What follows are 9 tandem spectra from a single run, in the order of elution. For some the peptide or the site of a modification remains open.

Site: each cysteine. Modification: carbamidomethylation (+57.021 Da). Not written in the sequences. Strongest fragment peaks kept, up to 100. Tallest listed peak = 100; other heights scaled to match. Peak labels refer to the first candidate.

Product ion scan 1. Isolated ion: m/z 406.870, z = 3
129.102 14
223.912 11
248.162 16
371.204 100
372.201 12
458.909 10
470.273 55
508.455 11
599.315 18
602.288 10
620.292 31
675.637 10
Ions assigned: 248.162 y2 +TK | 620.292 y5 +DEQ | 371.204 b3 +RVD | 470.273 b4 +V | 599.315 b5 +E | 129.102 y1-H2O
Potential peptides: {"RVDVEDEQTK": "85%"}
PTMs: none
Source protein: TEP1-F (RvY_13322, A0A1D1VMF5)
Protein's organism: Ramazzottius varieornatus

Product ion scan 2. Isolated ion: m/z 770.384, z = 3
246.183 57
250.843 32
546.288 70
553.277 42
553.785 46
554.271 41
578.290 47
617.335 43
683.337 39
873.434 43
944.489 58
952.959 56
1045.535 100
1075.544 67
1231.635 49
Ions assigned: 246.183 y2 +VK | 546.288 y6 | 617.335 y7 +A | 873.434 y9 +QQ | 944.489 y10 +A | 1045.535 y11 +T | 1075.544 y24^2 | 578.290 y12-H2O^2
Potential peptides: {"SAPGGRPGAAAGQGQTAQQAGAGDVK as its M+1 isotope": "90%"}
PTMs: none
Source protein: Polyadenylate-binding protein (RvY_14542-1, A0A1D1VTE2)
Protein's organism: Ramazzottius varieornatus

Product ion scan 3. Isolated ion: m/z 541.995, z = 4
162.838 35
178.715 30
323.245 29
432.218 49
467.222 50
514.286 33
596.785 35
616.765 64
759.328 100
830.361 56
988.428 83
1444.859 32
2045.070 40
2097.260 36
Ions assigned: 432.218 y4 | 759.328 y7 +DT(-18.01)E | 830.361 y8 +A | 988.428 y10 +SA | 616.765 y12^2 +PM(+15.99) | 467.222 b9^2
Potential peptides: {"AKHDDPPTAPM(+15.99)SAADT(-18.01)EDAAR": "20%", "AKHDDPPTAPM(+15.99)SAADTE(-18.01)DAAR": "10%", "AKHDDPPTAPM(+15.99)SAAD(-18.01)TEDAAR": "10%"}
Too few site-determining ions to place the modification firmly.

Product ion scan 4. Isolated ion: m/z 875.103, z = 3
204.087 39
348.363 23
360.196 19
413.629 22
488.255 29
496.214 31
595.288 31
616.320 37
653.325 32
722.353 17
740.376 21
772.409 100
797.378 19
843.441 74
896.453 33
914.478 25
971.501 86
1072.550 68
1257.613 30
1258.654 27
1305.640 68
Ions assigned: 360.196 y3 +QGR | 488.255 y4 +Q | 616.320 y5 +Q | 772.409 y7 +GV | 843.441 y8 +A | 914.478 y9 +A | 971.501 y10 +G | 1072.550 y11 +T | 1257.613 y13 +GQ | 740.376 b7 | 797.378 b8 +G | 896.453 b9 +V | 496.214 b5-NH3 | 595.288 b6-NH3 | 722.353 b7-H2O
Potential peptides: {"QAGQQVQGVDLNQGQTGAAGVQQQGR": "90%"}
PTMs: none
Source protein: Chitin-binding type-2 domain-containing protein (RvY_13323-1, A0A1D1VRI6)
Protein's organism: Ramazzottius varieornatus

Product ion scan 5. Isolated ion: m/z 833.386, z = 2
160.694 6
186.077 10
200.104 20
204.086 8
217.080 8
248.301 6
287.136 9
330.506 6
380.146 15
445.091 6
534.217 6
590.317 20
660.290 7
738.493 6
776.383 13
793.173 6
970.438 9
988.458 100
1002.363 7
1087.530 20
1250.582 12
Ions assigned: 590.317 y5 | 776.383 y7 +AN(+0.98) | 988.458 y9 +PD | 1087.530 y10 +V | 1250.582 y11 +Y | 200.104 b2 +AQ | 287.136 b3 +S | 217.080 internal SE | 380.146 internal SEY
Potential peptides: {"AQSEYVPDAN(+0.98)NSLEK": "95%"}
PTMs: deamidation on N10
Source protein: Uncharacterized protein (RvY_14284-1, A0A1D1VQT6)
Protein's organism: Ramazzottius varieornatus

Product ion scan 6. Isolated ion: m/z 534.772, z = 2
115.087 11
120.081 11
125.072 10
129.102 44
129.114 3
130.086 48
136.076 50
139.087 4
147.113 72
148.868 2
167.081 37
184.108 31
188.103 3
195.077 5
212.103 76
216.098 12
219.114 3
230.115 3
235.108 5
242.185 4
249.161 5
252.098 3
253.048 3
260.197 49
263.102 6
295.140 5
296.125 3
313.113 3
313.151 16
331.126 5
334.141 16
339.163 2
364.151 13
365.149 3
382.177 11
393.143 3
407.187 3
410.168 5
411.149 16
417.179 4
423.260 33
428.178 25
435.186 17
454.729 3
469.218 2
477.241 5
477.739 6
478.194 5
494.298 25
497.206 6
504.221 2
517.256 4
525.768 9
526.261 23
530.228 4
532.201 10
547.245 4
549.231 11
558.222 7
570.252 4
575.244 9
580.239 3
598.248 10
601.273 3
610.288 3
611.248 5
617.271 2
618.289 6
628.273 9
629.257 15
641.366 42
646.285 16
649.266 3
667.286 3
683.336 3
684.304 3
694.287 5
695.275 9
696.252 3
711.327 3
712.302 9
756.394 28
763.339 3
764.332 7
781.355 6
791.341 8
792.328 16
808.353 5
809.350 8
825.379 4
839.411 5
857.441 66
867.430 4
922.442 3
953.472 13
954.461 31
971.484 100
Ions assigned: 147.113 y1 +K | 260.197 y2 +L | 423.260 y3 +Y | 494.298 y4 +A | 641.366 y5 +F | 756.394 y6 +D | 857.441 y7 +T | 971.484 y8 +N | 212.103 b2 +PN | 313.151 b3 +T | 428.178 b4 +D | 575.244 b5 +F | 646.285 b6 +A | 809.350 b7 +Y | 129.102 y1-H2O | 130.086 y1-NH3 | 242.185 y2-H2O | 953.472 y8-H2O | 954.461 y8-NH3 | 477.241 y8-H2O^2 | 195.077 b2-NH3 | 295.140 b3-H2O | 296.125 b3-NH3 | 410.168 b4-H2O | 411.149 b4-NH3 | 558.222 b5-NH3 | 628.273 b6-H2O | 629.257 b6-NH3 | 791.341 b7-H2O | 792.328 b7-NH3 | 184.108 a2 | 618.289 a6 | 781.355 a7 | 525.768 parent-H2O^2 | 526.261 parent-NH3^2 | 188.103 internal NT-CO | 216.098 internal NT | 219.114 internal FA | 235.108 internal AY | 263.102 internal DF | 313.113 internal NTD-H2O | 331.126 internal NTD | 334.141 internal DFA | 364.151 internal TDF | 382.177 internal FAY | 435.186 internal TDFA | 478.194 internal NTDF | 497.206 internal DFAY | 120.081 Imm-F | 136.076 Imm-Y
Potential peptides: {"PNTDFAYLK": "99%"}
PTMs: none
Source protein: Carboxylic ester hydrolase (RvY_03940-1, A0A1D1UT99)
Protein's organism: Ramazzottius varieornatus

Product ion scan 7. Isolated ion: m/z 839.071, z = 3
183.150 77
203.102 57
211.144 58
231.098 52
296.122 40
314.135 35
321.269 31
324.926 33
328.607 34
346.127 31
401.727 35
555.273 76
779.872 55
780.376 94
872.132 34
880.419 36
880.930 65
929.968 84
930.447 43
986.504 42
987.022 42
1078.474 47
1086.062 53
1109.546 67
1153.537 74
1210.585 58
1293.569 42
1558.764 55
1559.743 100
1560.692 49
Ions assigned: 1210.585 y11 | 1559.743 y14 +PN(+0.98)H | 780.376 y14^2 | 880.419 y16^2 +SI | 929.968 y17^2 +V | 986.504 y18^2 +L | 231.098 b2 +TE | 346.127 b3 +D | 203.102 a2 | 314.135 internal DPT
Potential peptides: {"TEDPTLVSIPN(+0.98)HAYFNLGGPSER": "80%"}

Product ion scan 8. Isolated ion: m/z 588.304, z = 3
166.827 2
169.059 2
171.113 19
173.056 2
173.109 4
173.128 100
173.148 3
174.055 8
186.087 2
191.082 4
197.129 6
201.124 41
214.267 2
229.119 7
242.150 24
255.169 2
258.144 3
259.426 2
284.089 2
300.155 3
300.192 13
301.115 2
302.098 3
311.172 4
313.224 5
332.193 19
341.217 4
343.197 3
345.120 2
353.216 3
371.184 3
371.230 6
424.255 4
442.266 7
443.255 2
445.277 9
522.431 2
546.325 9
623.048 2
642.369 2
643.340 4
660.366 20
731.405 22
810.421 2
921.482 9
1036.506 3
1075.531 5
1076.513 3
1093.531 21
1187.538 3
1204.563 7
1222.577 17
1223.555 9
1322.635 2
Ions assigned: 332.193 y3 +GQK | 445.277 y4 +I | 546.325 y5 +T | 660.366 y6 +N | 731.405 y7 +A | 921.482 y8 +W(+3.99) | 1036.506 y9 +D | 1093.531 y10 +G | 1222.577 y11 +E | 201.124 b2 +SI | 300.192 b3 +V | 371.230 b4 +A | 442.266 b5 +A | 258.144 y2-NH3 | 643.340 y6-NH3 | 1204.563 y11-H2O | 353.216 b4-H2O | 424.255 b5-H2O | 173.128 a2 | 171.113 internal VA | 173.056 internal GD | 186.087 internal AN | 229.119 internal VE | 242.150 internal VAA | 284.089 internal EGD-H2O | 300.155 internal AVE | 302.098 internal EGD | 341.217 internal VAAV
Potential peptides: {"SIVAAVEGDW(+3.99)ANTIGQK": "90%"}
PTMs: oxidation to kynurenine on W10
Source protein: transketolase (RvY_05085-1, A0A1D1V0K1)
Protein's organism: Ramazzottius varieornatus

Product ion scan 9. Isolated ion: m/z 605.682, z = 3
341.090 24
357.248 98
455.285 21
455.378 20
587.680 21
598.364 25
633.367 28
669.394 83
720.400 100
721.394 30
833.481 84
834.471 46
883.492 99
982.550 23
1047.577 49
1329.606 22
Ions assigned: 357.248 y3 +PLK | 633.367 y5 +M(+31.99)L | 720.400 y6 +S | 833.481 y7 +L | 1047.577 y9 +DV | 598.364 b6 | 669.394 b7 +A | 883.492 b9 +VD | 982.550 b10 +V | 721.394 b14-NH3^2
Potential peptides: {"KLEGAVAVDVLSM(+31.99)LPLK": "85%"}
PTMs: dioxidation on M13
Source protein: Vitellogenin (RvY_01073-1, A0A1D1UL42)
Protein's organism: Ramazzottius varieornatus

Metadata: The study covers Ramazzottius varieornatus and Hypsibius exemplaris. Conditions of this sample: material: storage cells; treatment: starved 48 h. Proteins were subjected to digestion with trypsin. These are HCD spectra acquired on Orbitrap Exploris 480.